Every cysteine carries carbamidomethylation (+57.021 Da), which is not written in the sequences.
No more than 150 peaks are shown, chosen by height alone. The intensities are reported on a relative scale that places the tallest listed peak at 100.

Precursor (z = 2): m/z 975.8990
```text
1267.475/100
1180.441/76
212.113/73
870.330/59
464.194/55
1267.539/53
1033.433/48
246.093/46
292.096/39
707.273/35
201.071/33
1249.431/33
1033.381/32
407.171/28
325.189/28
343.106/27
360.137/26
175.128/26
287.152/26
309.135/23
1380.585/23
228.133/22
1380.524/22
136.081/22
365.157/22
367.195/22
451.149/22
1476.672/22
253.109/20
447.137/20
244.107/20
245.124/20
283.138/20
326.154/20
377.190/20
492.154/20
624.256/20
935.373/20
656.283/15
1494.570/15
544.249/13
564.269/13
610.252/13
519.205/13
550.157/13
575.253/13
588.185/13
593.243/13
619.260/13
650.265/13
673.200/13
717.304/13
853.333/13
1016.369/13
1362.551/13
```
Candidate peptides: {"MNNPNLSFYYNECER": "99%"}
Molecular formula: C83H119N23O28S2
Monoisotopic mass: 1949.8036 Da
Intensity explained: 41%
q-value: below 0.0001
Precursor neutral mass: 1949.783 Da
Peak annotations: y9 = 1267.475; y8 = 1180.441; y6 = 870.330; y3 = 464.194; b2 = 246.093; y5 = 707.273; y7 = 1033.381; PNL internal = 325.189; b3-NH3 = 343.106; b3 = 360.137; y10 = 1380.585; y11-H2O = 1476.672; y11 = 1494.570; y4 = 593.243; y6-NH3 = 853.333; y7-NH3 = 1016.369; y10-H2O = 1362.551

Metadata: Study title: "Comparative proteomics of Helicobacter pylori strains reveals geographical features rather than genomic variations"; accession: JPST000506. Enzyme: trypsin.